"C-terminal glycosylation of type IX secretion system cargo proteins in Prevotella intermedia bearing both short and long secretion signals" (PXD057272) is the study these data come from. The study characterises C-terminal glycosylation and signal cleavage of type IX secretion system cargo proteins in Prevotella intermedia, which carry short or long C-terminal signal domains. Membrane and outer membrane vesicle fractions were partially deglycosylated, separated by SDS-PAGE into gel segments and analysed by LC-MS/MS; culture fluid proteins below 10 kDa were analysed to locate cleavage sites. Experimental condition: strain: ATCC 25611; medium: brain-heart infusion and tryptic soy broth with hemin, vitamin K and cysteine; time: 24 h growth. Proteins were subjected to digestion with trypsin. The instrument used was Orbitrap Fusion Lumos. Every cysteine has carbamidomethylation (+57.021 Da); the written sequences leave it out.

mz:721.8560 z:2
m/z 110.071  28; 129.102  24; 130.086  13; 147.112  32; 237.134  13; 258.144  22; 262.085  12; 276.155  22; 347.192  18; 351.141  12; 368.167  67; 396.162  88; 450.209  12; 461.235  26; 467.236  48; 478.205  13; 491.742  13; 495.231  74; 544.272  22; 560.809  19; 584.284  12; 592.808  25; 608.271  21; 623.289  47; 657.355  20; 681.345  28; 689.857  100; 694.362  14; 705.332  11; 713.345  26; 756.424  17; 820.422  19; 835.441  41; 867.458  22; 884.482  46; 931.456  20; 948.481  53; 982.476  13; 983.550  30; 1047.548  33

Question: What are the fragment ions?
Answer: y1 +K = 147.112 | y2 +E = 276.155 | y3 +A = 347.192 | y4 +N = 461.235 | y5 +M[+15.9949] = 608.271 | y7 +VI = 820.422 | y8 +Q = 948.481 | y9 +V = 1047.548 | y10^2+ +H = 592.808 | b4 = 396.162 | b5 +V = 495.231 | b6 +Q = 623.289 | b8 +VI = 835.441 | b9 +M[+15.9949] = 982.476 | b9^2+ = 491.742 | b11^2+ +NA = 584.284 | y1-H2O = 129.102 | y1-NH3 = 130.086 | y2-H2O = 258.144 | y5-CH4SO = 544.272 | y6-CH4SO = 657.355 | y7-CH4SO = 756.424 | y8-CH4SO = 884.482 | y8-NH3 = 931.456 | y9-CH4SO = 983.550 | y10-CH4SO^2+ = 560.809 | b5-NH3 = 478.205 | b7-NH3 = 705.332 | a4 = 368.167 | a5 = 467.236 | precursor-CH4SO^2+ = 689.857 | precursor-NH3^2+ = 713.345 | internal HV = 237.134 | internal M[+15.9949]N = 262.085 | imm(H) = 110.071

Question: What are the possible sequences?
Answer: SGNHVQVIM[+15.9949]NAEK - 99%

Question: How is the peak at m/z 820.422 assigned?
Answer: m/z 820.422 represents y7, namely the last 7 residues (VIMNAEK), charge 1+.